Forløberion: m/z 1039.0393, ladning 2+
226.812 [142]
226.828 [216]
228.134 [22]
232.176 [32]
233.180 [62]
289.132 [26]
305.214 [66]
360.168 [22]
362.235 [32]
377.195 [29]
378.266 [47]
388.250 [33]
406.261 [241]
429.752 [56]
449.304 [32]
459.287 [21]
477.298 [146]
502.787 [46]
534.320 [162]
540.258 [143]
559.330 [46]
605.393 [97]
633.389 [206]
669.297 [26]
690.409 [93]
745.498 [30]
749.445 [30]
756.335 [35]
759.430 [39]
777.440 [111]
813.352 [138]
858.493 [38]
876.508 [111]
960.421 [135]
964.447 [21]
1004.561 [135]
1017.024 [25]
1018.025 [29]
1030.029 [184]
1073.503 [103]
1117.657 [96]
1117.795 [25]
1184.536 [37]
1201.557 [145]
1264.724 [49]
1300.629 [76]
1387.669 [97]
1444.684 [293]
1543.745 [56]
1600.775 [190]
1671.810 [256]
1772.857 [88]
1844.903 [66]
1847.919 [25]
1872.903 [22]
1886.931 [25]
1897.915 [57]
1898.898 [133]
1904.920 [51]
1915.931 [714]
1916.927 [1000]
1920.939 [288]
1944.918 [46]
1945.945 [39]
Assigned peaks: 228.134 = internal VQ, 289.132 = y2-NH3, 305.214 = cleaved tag, 360.168 = y3-NH3, 377.195 = y3, 378.266 = a1, 406.261 = b1, 449.304 = a2, 459.287 = b2-H2O, 477.298 = b2, 534.320 = b3, 540.258 = y4, 605.393 = a4, 633.389 = b4, 669.297 = y5, 690.409 = b5, 749.445 = a6, 756.335 = y6, 759.430 = b6-H2O, 777.440 = b6, 813.352 = y7, 858.493 = b7-H2O, 876.508 = b7, 960.421 = y8, 1004.561 = b8, 1030.029 = p-H2O++, 1073.503 = y9, 1117.657 = b9, 1184.536 = y10-NH3, 1201.557 = y10, 1264.724 = b10, 1300.629 = y11, 1387.669 = y12, 1444.684 = y13, 1543.745 = y14, 1600.775 = y15, 1671.810 = y16
Rank 1: (+304.21)-TAGVGSVQLFGSEYAMR
Estimated confidence: secure
Modified residues: a TMTpro tag on the N-terminus; Precursor mass error: +0.3 ppm; Explained intensity: 53%; Cleavages seen: 14 of 16; Measured neutral mass: 2076.064 Da; Residues the ladder does not order: A15-R17

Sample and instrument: enzyme=trypsin. Spectra were acquired on Orbitrap Fusion Lumos.